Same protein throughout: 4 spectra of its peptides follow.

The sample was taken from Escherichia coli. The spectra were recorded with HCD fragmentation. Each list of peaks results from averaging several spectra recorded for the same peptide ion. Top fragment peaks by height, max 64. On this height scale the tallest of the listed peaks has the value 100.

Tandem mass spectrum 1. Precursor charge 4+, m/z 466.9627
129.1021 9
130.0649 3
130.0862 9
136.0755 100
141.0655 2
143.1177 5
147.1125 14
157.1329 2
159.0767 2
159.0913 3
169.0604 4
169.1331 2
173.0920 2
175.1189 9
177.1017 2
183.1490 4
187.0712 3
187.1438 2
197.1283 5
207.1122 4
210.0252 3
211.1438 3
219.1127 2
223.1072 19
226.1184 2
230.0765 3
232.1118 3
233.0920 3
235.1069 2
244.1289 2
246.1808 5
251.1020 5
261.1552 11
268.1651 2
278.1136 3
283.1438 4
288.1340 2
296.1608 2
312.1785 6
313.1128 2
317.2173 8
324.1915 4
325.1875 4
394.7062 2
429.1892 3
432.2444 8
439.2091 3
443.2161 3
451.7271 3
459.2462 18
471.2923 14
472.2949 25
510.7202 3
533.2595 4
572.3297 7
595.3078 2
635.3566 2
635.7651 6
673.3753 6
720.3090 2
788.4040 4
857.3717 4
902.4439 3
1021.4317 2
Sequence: SYYHRDWFDYDAVK - high, 99%
Identified fragments:
129.1021 9 y1-H2O
130.0649 3 unknown
130.0862 9 y1-NH3
136.0755 100 immonium Y
141.0655 2 unknown
143.1177 5 unknown
147.1125 14 y1
157.1329 2 unknown
159.0767 2 internal-DA-CO
159.0913 3 immonium W
169.0604 4 unknown
169.1331 2 unknown
173.0920 2 unknown
175.1189 9 unknown
177.1017 2 unknown
183.1490 4 unknown
187.0712 3 internal-DA
187.1438 2 unknown
197.1283 5 unknown
207.1122 4 unknown
210.0252 3 unknown
211.1438 3 unknown
219.1127 2 unknown
223.1072 19 a2
226.1184 2 unknown
230.0765 3 unknown
232.1118 3 unknown
233.0920 3 b2-H2O
235.1069 2 unknown
244.1289 2 unknown
246.1808 5 y2
251.1020 5 b2
261.1552 11 unknown
268.1651 2 unknown
278.1136 3 unknown
283.1438 4 unknown
288.1340 2 unknown
296.1608 2 unknown
312.1785 6 unknown
313.1128 2 unknown
317.2173 8 y3
324.1915 4 unknown
325.1875 4 unknown
394.7062 2 unknown
429.1892 3 unknown
432.2444 8 y4
439.2091 3 unknown
443.2161 3 unknown
451.7271 3 unknown
459.2462 18 unknown
471.2923 14 unknown
472.2949 25 unknown
510.7202 3 unknown
533.2595 4 unknown
572.3297 7 unknown
595.3078 2 y5
635.3566 2 unknown
635.7651 6 b9 2+
673.3753 6 unknown
720.3090 2 unknown
788.4040 4 unknown
857.3717 4 unknown
902.4439 3 unknown
1021.4317 2 unknown

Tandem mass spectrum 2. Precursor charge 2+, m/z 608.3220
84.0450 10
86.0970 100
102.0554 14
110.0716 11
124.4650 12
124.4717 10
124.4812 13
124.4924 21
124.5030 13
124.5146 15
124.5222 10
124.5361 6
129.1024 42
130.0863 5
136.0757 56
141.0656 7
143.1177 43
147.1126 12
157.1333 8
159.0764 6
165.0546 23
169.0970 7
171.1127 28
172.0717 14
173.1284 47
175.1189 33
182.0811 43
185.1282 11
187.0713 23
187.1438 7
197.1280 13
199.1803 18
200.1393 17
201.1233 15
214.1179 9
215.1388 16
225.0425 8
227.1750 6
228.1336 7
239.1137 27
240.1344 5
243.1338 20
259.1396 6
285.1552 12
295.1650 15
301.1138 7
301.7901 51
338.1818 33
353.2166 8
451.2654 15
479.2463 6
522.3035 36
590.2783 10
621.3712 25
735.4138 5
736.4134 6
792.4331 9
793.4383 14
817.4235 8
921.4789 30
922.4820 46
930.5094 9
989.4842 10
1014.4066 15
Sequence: THVLAVNGEIY - high, 99%
Identified fragments:
84.0450 10 immonium E-H2O
86.0970 100 immonium L/I
102.0554 14 immonium E
110.0716 11 immonium H
124.4650 12 unknown
124.4717 10 unknown
124.4812 13 unknown
124.4924 21 unknown
124.5030 13 unknown
124.5146 15 unknown
124.5222 10 unknown
124.5361 6 unknown
129.1024 42 unknown
130.0863 5 unknown
136.0757 56 immonium Y
141.0656 7 unknown
143.1177 43 unknown
147.1126 12 unknown
157.1333 8 unknown
159.0764 6 unknown
165.0546 23 unknown
169.0970 7 unknown
171.1127 28 unknown
172.0717 14 unknown
173.1284 47 unknown
175.1189 33 unknown
182.0811 43 y1
185.1282 11 unknown
187.0713 23 unknown
187.1438 7 unknown
197.1280 13 unknown
199.1803 18 unknown
200.1393 17 unknown
201.1233 15 unknown
214.1179 9 unknown
215.1388 16 unknown
225.0425 8 unknown
227.1750 6 unknown
228.1336 7 unknown
239.1137 27 b2
240.1344 5 unknown
243.1338 20 unknown
259.1396 6 unknown
285.1552 12 internal-AVN
295.1650 15 y2
301.1138 7 internal-NGE
301.7901 51 unknown
338.1818 33 b3
353.2166 8 unknown
451.2654 15 b4
479.2463 6 unknown
522.3035 36 b5
590.2783 10 unknown
621.3712 25 b6
735.4138 5 b7
736.4134 6 unknown
792.4331 9 b8
793.4383 14 unknown
817.4235 8 unknown
921.4789 30 b9
922.4820 46 unknown
930.5094 9 unknown
989.4842 10 unknown
1014.4066 15 unknown

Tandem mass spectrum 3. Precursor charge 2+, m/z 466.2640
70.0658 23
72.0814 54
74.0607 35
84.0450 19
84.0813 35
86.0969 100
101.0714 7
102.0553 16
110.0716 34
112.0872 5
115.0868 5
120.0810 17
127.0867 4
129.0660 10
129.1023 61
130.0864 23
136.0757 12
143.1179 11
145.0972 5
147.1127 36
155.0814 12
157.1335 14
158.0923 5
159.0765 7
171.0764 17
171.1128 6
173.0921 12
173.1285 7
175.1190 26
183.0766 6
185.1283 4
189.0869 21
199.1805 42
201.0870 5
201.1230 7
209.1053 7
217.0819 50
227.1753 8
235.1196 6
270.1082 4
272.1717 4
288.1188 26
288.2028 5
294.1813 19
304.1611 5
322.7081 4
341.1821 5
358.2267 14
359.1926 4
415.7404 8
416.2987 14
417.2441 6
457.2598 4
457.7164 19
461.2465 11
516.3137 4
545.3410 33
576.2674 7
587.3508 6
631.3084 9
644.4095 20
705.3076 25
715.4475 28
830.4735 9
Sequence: TDAVELRK - high, 99%
Identified fragments:
70.0658 23 unknown
72.0814 54 immonium V
74.0607 35 a1
84.0450 19 immonium E-H2O
84.0813 35 immonium K-NH3
86.0969 100 immonium L/I
101.0714 7 unknown
102.0553 16 immonium E
110.0716 34 unknown
112.0872 5 immonium R-NH3
115.0868 5 unknown
120.0810 17 unknown
127.0867 4 unknown
129.0660 10 unknown
129.1023 61 y1-H2O
130.0864 23 y1-NH3
136.0757 12 unknown
143.1179 11 internal-AV-CO
145.0972 5 unknown
147.1127 36 y1
155.0814 12 unknown
157.1335 14 unknown
158.0923 5 unknown
159.0765 7 unknown
171.0764 17 unknown
171.1128 6 internal-AV
173.0921 12 unknown
173.1285 7 unknown
175.1190 26 unknown
183.0766 6 unknown
185.1283 4 unknown
189.0869 21 a2
199.1805 42 unknown
201.0870 5 unknown
201.1230 7 unknown
209.1053 7 unknown
217.0819 50 b2
227.1753 8 unknown
235.1196 6 unknown
270.1082 4 b3-H2O
272.1717 4 unknown
288.1188 26 b3
288.2028 5 unknown
294.1813 19 unknown
304.1611 5 unknown
322.7081 4 y5 2+
341.1821 5 unknown
358.2267 14 y6 2+
359.1926 4 unknown
415.7404 8 y7 2+
416.2987 14 y3
417.2441 6 unknown
457.2598 4 parent-H2O 2+
457.7164 19 unknown
461.2465 11 unknown
516.3137 4 unknown
545.3410 33 y4
576.2674 7 unknown
587.3508 6 unknown
631.3084 9 unknown
644.4095 20 y5
705.3076 25 unknown
715.4475 28 y6
830.4735 9 y7

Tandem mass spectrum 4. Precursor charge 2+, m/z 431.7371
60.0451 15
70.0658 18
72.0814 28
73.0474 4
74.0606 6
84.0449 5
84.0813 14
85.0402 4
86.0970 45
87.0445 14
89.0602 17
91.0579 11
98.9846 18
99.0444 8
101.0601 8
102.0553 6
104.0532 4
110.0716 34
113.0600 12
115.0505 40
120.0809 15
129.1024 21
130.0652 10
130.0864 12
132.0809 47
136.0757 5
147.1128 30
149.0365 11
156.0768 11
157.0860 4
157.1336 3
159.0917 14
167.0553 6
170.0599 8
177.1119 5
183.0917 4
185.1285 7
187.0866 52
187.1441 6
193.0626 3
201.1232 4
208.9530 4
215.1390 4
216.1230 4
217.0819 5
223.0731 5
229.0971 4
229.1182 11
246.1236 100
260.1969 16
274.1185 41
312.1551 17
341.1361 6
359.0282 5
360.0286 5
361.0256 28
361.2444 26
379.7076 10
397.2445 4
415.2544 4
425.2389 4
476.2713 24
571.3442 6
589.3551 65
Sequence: SWIDTLK - high, 99%
Identified fragments:
60.0451 15 a1
70.0658 18 unknown
72.0814 28 unknown
73.0474 4 unknown
74.0606 6 immonium T
84.0449 5 unknown
84.0813 14 immonium K-NH3
85.0402 4 unknown
86.0970 45 immonium L/I
87.0445 14 unknown
89.0602 17 unknown
91.0579 11 unknown
98.9846 18 unknown
99.0444 8 unknown
101.0601 8 unknown
102.0553 6 unknown
104.0532 4 unknown
110.0716 34 unknown
113.0600 12 unknown
115.0505 40 unknown
120.0809 15 unknown
129.1024 21 y1-H2O
130.0652 10 unknown
130.0864 12 y1-NH3
132.0809 47 unknown
136.0757 5 unknown
147.1128 30 y1
149.0365 11 unknown
156.0768 11 unknown
157.0860 4 unknown
157.1336 3 unknown
159.0917 14 immonium W
167.0553 6 unknown
170.0599 8 unknown
177.1119 5 unknown
183.0917 4 unknown
185.1285 7 unknown
187.0866 52 unknown
187.1441 6 internal-TL-CO
193.0626 3 unknown
201.1232 4 internal-ID-CO
208.9530 4 unknown
215.1390 4 internal-TL
216.1230 4 unknown
217.0819 5 internal-DT
223.0731 5 unknown
229.0971 4 unknown
229.1182 11 internal-ID
246.1236 100 a2
260.1969 16 y2
274.1185 41 b2
312.1551 17 unknown
341.1361 6 unknown
359.0282 5 unknown
360.0286 5 unknown
361.0256 28 unknown
361.2444 26 y3
379.7076 10 y6-NH3 2+
397.2445 4 unknown
415.2544 4 unknown
425.2389 4 unknown
476.2713 24 y4
571.3442 6 y5-H2O
589.3551 65 y5

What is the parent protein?
Asparagine synthetase B [glutamine-hydrolyzing] (asnB, P22106).

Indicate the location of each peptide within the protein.
TDAVELRK (12-19), THVLAVNGEIY (69-79), SYYHRDWFDYDAVK (190-203), SWIDTLK (460-466).

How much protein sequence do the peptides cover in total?
Residues covered: 40; residues in the protein: 554; coverage: 7%.